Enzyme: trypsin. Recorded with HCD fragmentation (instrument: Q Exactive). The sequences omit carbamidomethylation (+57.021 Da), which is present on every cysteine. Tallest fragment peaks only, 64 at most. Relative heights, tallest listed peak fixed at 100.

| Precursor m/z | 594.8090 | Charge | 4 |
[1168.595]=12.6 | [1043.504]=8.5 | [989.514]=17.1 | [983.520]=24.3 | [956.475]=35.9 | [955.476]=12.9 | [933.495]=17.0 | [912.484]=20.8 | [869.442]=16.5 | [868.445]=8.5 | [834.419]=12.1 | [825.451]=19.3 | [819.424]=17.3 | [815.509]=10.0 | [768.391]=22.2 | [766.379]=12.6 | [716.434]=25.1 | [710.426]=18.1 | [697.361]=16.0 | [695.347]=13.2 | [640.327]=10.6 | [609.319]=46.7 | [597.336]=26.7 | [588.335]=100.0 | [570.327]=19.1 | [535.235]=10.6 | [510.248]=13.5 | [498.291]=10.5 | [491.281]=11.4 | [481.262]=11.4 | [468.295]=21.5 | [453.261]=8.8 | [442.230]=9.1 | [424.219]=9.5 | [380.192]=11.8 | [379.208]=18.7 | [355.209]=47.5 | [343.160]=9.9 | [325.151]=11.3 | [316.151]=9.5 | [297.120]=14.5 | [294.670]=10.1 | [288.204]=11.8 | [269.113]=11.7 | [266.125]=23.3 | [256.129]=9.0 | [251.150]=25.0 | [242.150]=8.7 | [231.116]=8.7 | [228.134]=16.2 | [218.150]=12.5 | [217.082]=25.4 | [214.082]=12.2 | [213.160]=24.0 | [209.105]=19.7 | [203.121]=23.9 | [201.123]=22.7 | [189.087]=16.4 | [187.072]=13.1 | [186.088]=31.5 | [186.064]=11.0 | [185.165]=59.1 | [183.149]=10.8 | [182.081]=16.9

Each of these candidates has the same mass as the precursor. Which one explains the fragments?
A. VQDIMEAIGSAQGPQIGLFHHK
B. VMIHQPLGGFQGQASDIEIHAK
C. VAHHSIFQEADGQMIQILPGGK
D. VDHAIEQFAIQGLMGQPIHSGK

Answer: B

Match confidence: almost certain, 99%
Explained peaks:
| m/z | ion |
|---|---|
| 218.150 | y(2)+ |
| 355.209 | y(3)+ |
| 468.295 | y(4)+ |
| 597.336 | y(5)+ |
| 710.426 | y(6)+ |
| 825.451 | y(7)+ |
| 912.484 | y(8)+ |
| 983.520 | y(9)+ |
| 1168.595 | y(11)+ |
| 231.116 | b(2)+ |
| 481.262 | b(4)+ |
| 609.319 | b(5)+ |
| 933.495 | b(9)+ |
| 697.361 | b(13)++ |
| 201.123 | y(2)-NH3+ |
| 640.327 | y(12)-NH3++ |
| 203.121 | a(2)+ |
| 228.134 | int LGG |
| 316.151 | int SDI |
| 379.208 | int IHQ |
| 380.192 | int EIH |
| 510.248 | int MIHQ |